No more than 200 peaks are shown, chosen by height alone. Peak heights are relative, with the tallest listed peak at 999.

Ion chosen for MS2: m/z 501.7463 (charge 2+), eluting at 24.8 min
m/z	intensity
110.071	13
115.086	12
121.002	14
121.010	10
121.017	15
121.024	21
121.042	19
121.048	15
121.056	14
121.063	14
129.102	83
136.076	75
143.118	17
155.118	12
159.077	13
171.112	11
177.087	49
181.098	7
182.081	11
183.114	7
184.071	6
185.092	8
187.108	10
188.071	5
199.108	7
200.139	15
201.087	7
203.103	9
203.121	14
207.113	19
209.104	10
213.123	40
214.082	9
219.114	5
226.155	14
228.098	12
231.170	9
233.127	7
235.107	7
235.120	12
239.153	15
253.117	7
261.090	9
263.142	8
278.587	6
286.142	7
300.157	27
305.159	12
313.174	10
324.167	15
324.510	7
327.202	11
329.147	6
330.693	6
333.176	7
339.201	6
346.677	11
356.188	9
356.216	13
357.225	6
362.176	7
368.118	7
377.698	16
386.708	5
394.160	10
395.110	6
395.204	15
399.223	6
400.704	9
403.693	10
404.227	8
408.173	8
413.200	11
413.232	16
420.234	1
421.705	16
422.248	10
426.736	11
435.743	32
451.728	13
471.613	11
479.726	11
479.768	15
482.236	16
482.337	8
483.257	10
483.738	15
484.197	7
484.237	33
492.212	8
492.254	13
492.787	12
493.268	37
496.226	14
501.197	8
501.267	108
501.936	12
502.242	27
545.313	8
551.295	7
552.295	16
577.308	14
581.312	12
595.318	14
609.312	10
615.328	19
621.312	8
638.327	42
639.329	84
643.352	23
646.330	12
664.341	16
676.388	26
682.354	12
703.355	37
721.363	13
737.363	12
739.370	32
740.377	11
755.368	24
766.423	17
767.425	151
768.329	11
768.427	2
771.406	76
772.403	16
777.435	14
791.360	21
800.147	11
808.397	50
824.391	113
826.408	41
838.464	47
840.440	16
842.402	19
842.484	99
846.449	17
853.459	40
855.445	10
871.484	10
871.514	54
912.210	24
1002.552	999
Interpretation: SVHASISGSSA
Match confidence: 0.90
Modified residues: none; Formula: C40H67N13O17; Calculated monoisotopic mass: 1001.4778 Da; Precursor mass error: +0.3 ppm; Backbone bonds with an ion: 8 of 10; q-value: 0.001; From protein: Arf-GAP domain and FG repeat-containing protein 1 (AGFG1, P52594); Protein's organism: Homo sapiens; Measured neutral mass: 1001.478 Da; Order not shown by the fragments: S1-V2, S10-A11
What each peak is: 110.071 [Imm-H], 159.077 [y2-H2O], 177.087 [y2], 187.108 [b2], 324.167 [b3], 395.204 [b4], 408.173 [y5], 482.236 [b5], 577.308 [b6-H2O], 595.318 [b6], 664.341 [b7-H2O], 682.354 [b7], 721.363 [b8-H2O], 739.370 [b8], 740.377 [b8 13C], 808.397 [b9-H2O], 826.408 [b9]

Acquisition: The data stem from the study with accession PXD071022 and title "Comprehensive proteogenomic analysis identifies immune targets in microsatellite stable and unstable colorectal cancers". The sample material stems from Homo sapiens. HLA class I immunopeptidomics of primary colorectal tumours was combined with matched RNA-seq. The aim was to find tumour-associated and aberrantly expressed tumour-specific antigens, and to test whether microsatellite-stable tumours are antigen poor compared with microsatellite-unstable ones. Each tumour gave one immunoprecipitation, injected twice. Take into account that no protease digestion was applied to these peptides. For these measurements the instrument was Orbitrap Ascend.